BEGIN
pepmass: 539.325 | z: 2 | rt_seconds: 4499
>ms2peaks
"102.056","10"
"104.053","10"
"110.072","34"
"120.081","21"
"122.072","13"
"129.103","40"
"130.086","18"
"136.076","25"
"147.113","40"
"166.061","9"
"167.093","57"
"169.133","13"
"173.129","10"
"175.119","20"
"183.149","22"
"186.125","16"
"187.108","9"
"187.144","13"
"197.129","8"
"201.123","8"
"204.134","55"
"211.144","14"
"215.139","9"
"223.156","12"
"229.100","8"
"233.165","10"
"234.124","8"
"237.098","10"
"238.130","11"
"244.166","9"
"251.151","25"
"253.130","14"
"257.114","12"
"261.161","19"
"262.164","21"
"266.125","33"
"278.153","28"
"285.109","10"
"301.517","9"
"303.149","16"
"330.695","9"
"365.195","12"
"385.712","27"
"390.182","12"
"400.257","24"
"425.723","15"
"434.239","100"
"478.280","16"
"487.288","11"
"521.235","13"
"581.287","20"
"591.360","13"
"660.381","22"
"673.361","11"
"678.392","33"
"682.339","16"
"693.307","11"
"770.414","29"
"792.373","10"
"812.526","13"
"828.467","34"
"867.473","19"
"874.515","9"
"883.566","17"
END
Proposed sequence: H(cam)AVLLSPVGK [80%] / (cam)-HAVLLSPVGK [10%]
Source protein: Methylated-DNA--protein-cysteine methyltransferase (MGMT, A0A1D5PYE3)
Taxon: Gallus gallus
Matched peaks for the leading candidate:
m/z 110.072: H immonium
m/z 129.103: y1-H2O
m/z 130.086: y1-NH3
m/z 147.113: y1
m/z 167.093: a1
m/z 186.125: y2-H2O
m/z 187.108: y2-NH3
m/z 204.134: y2
m/z 238.130: a2
m/z 266.125: b2
m/z 330.695: b6-H2O^2
m/z 365.195: b3
m/z 400.257: y4
m/z 478.280: b4
m/z 487.288: y5
m/z 591.360: b5
m/z 660.381: b6-H2O
m/z 678.392: b6
m/z 812.526: y8
m/z 874.515: b8
m/z 883.566: y9

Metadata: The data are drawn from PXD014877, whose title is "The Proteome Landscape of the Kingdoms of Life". Recorded for this sample: organism: Gallus gallus; fraction: high-pH fraction 7. The peptides come from proteins digested with trypsin. Peptides were fragmented with HCD and the spectra were recorded on Q Exactive.